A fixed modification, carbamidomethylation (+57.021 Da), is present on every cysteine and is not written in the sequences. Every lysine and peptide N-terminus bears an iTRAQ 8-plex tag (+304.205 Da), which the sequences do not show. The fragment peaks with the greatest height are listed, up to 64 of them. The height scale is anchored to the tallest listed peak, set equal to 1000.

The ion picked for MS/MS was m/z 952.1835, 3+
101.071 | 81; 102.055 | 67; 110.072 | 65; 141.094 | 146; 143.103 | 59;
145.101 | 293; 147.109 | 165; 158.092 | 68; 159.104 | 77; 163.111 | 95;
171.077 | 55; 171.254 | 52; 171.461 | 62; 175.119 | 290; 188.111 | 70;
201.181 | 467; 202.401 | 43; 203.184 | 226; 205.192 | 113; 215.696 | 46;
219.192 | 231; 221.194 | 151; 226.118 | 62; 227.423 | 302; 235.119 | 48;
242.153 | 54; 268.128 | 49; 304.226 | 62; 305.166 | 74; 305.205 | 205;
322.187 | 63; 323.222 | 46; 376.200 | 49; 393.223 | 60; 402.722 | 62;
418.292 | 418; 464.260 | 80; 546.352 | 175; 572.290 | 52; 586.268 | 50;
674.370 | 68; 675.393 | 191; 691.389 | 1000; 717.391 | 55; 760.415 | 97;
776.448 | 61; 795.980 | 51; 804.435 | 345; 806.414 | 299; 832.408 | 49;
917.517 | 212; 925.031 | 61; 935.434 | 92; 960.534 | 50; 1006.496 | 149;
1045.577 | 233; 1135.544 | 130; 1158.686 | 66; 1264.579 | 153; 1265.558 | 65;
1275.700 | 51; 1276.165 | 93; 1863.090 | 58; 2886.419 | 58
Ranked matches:
1. LQEEIQLKEEAEN(+0.98)NLAAFR - almost certain
Explained intensity: 53% | Bond coverage: 17 of 18 | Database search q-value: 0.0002 | Order not fixed by the main ion series: N14-L15
What each peak is: 101.071 is Q immonium; 102.055 is E immonium; 158.092 is y1-NH3; 175.119 is y1; 305.166 is y2-NH3; 322.187 is y2; 376.200 is y3-NH3; 393.223 is y3; 418.292 is b1; 464.260 is y4; 546.352 is b2; 674.370 is y6-NH3; 675.393 is b3; 691.389 is y6; 776.448 is a4; 795.980 is b8²⁺; 804.435 is b4; 806.414 is y7; 917.517 is b5; 925.031 is b10²⁺; 960.534 is b11²⁺; 1006.496 is y9; 1045.577 is b6; 1135.544 is y10; 1158.686 is b7; 1264.579 is y11

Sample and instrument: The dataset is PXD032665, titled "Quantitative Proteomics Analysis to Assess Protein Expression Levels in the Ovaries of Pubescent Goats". The biological material was derived from Capra hircus. The sample: strain: Anhui white goat; material: ovary; itraq mix: prepubertal and pubertal ovaries. Proteolysis was carried out with trypsin. Instrument | Q Exactive HF.